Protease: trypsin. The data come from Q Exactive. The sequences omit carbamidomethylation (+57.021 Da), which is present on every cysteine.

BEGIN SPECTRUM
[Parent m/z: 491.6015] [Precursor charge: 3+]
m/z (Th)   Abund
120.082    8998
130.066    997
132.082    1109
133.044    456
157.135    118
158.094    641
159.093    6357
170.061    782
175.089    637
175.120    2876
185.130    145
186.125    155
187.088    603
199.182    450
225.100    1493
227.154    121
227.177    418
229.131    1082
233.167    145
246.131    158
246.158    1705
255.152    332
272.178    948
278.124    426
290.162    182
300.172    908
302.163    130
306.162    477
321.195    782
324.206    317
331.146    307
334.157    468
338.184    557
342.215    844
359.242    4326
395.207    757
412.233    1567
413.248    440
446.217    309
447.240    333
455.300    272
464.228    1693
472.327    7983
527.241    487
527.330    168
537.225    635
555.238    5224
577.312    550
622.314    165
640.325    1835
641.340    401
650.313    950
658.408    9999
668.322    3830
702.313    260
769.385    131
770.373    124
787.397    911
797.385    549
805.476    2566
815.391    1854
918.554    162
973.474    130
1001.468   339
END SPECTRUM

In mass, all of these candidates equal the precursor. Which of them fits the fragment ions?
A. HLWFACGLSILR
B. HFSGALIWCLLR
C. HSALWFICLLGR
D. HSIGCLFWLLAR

HSIGCLFWLLAR, choice D. Matching b and y ions: 1 for A, 1 for B, 2 for C and 15 for D.

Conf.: confident, 99%
Annotation:
658.408 → y(5)
120.082 → imm. F
472.327 → y(4)
159.093 → imm. W
555.238 → b(5)
359.242 → y(3)
668.322 → b(6)
175.120 → y(1)
805.476 → y(6)
815.391 → b(7)
640.325 → a(6)
246.158 → y(2)
225.100 → b(2)
229.131 → y(2)-NH3
650.313 → b(6)-H2O
272.178 → int WL-CO
787.397 → a(7)
300.172 → int WL
342.215 → y(3)-NH3
321.195 → y(5)-NH3^2+
395.207 → b(4)
158.094 → y(1)-NH3
537.225 → b(5)-H2O
338.184 → b(3)
797.385 → b(7)-H2O
527.241 → a(5)
306.162 → int FW-CO
334.157 → int FW
133.044 → imm. C(cam)
199.182 → int LL-CO
278.124 → b(5)^2+
227.177 → int LL
1001.468 → b(8)
447.240 → int LFW
331.146 → int IGC
455.300 → y(4)-NH3
918.554 → y(7)
185.130 → int LA
973.474 → a(8)
157.135 → int LA-CO